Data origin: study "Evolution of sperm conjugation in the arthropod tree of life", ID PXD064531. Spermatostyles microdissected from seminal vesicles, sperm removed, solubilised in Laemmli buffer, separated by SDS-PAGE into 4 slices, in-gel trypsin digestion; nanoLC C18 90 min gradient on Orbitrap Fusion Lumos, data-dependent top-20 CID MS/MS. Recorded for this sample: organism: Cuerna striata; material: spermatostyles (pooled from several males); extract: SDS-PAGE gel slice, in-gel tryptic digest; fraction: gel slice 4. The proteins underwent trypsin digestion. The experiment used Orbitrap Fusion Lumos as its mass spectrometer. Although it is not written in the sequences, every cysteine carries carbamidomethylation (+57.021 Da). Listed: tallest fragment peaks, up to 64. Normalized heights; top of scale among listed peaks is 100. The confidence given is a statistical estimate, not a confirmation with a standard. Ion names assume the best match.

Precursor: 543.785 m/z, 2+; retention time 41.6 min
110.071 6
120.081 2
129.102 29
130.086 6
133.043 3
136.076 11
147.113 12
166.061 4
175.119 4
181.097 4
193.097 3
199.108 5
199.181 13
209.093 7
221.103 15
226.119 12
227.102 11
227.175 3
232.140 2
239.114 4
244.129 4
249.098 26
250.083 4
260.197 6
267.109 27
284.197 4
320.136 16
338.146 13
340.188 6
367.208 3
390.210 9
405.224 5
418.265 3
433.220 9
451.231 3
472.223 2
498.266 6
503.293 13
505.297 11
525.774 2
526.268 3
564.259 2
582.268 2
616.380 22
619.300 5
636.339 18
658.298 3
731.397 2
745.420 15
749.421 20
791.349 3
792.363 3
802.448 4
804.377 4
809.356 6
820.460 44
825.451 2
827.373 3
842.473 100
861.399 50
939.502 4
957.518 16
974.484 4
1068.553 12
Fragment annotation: 147.113 (y_1), 260.197 (y_2), 418.265 (y_4), 505.297 (y_5), 636.339 (y_6), 749.421 (y_7), 820.460 (y_8), 957.518 (y_9), 267.109 (b_2), 338.146 (b_3), 451.231 (b_4), 582.268 (b_5), 827.373 (b_8), 129.102 (y_1-H2O), 130.086 (y_1-NH3), 802.448 (y_8-H2O), 939.502 (y_9-H2O), 249.098 (b_2-H2O), 320.136 (b_3-H2O), 433.220 (b_4-H2O), 564.259 (b_5-H2O), 809.356 (b_8-H2O), 239.114 (a_2), 110.071 (immonium H)
Hits:
1. EHALMSGTIK (99%)
Molecular formula: C46H79N13O15S | Calculated mass: 1085.5539 Da | Matched intensity: 43%
Another precursor seems to contribute: DKPELLASGR/2 at m/z 543.30, with 175.119 (y_1), 232.140 (y_2), 244.129 (b_2), 390.210 (y_4), 503.293 (y_5), 616.380 (y_6), 745.420 (y_7), 842.473 (y_8)